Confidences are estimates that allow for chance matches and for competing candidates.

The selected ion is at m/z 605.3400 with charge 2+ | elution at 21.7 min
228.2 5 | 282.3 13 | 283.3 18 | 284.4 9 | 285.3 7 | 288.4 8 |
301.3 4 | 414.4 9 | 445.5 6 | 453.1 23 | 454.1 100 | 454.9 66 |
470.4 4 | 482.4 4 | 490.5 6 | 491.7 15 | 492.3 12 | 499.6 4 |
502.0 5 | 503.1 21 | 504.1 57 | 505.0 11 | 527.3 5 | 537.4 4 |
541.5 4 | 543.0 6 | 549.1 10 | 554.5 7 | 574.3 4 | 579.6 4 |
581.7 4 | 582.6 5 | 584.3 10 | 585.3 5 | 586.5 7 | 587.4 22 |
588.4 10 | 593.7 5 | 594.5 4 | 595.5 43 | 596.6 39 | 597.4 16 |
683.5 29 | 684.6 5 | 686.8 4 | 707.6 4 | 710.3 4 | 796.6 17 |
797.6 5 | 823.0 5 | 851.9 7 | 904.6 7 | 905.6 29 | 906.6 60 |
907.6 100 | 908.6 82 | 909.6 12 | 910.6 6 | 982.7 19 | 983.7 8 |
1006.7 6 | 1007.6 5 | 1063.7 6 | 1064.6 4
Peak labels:
470.4	y4
584.3	y5 +N
683.5	y6 +V
796.6	y7 +I
982.7	y8 +W
549.1	y9^2+ +N
228.2	b2 +IN
414.4	b3 +W
527.3	b4 +I
1063.7	b9
585.3	y5 isotope
684.6	y6 isotope
797.6	y7 isotope
983.7	y8 isotope
1064.6	b9 isotope
Rank 1: INWIVNSVHK
How sure: firm
Could also be: none
Modified residues: none; Calculated monoisotopic mass: 1208.6666 Da; Precursor mass error: -0.9 ppm; Intensity explained: 14%; Backbone bonds with an ion: 7 of 9; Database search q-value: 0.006; Observed mass: 1208.665 Da

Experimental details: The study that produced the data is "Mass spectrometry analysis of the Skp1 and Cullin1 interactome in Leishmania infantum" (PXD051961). Origin (species): Leishmania infantum. Sample details: material: promastigote cells; genotype: 3xmyc-mCherry::CUL1 tagged; treatment: anti-myc pull-down, bait CUL1; extract: anti-myc immunoprecipitate, on-bead tryptic digest. Proteins were digested with trypsin. Note that the data were acquired on LTQ Orbitrap Velos with CID fragmentation. MS2 resolution: low (0.5 m/z tolerance).